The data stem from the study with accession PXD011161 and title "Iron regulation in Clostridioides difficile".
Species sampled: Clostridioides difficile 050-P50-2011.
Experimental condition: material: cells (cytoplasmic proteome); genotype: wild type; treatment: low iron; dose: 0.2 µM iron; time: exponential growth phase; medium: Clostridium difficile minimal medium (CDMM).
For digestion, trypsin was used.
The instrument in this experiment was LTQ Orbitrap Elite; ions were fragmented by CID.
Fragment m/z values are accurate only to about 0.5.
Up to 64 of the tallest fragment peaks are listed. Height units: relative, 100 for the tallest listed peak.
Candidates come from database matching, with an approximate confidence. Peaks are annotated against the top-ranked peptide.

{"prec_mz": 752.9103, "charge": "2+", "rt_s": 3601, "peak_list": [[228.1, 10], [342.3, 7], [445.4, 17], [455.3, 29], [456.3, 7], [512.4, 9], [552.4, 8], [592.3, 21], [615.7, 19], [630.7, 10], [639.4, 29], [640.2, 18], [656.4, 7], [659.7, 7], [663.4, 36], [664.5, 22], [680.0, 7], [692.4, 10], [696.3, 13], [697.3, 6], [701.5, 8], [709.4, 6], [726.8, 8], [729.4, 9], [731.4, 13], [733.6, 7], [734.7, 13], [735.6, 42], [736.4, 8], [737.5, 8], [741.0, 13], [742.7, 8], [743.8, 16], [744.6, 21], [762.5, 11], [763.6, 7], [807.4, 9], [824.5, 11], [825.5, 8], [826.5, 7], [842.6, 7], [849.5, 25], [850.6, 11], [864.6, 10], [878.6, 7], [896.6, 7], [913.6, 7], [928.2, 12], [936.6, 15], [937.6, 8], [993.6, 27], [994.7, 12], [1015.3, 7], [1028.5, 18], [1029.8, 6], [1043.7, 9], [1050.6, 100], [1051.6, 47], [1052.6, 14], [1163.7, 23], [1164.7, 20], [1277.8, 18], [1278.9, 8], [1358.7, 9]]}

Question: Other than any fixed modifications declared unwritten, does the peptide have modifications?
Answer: No modification to report.

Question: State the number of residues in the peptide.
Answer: 15 residues.

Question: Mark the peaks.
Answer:
y4: 445.4
y5 +F: 592.3
y6 +A: 663.4
y7 +V: 762.5
y8 +S: 849.5
y9 +S: 936.6
y10 +G: 993.6
y11 +G: 1050.6
y12 +L: 1163.7
y13 +N: 1277.8
b2 +NL: 228.1
b3 +N: 342.3
b4 +L: 455.3
b5 +G: 512.4
b7 +GS: 656.4
b9 +SV: 842.6
b10 +A: 913.6
b14: 1358.7
b6-NH3: 552.4
b9-H2O: 824.5
b10-NH3: 896.6
b11-NH3: 1043.7
b7-NH3 or y13²⁺: 639.4
precursor-H2O²⁺: 743.8
b4 13C: 456.3
y7 13C: 763.6
y8 13C: 850.6
y9 13C: 937.6
y10 13C: 994.7
y11 13C: 1051.6
y12 13C: 1164.7
y13 13C: 1278.9

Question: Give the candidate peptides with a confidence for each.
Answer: NLNLGGSSVAFNAIK
Est. probability: 99%

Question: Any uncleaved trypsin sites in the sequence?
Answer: No site was missed.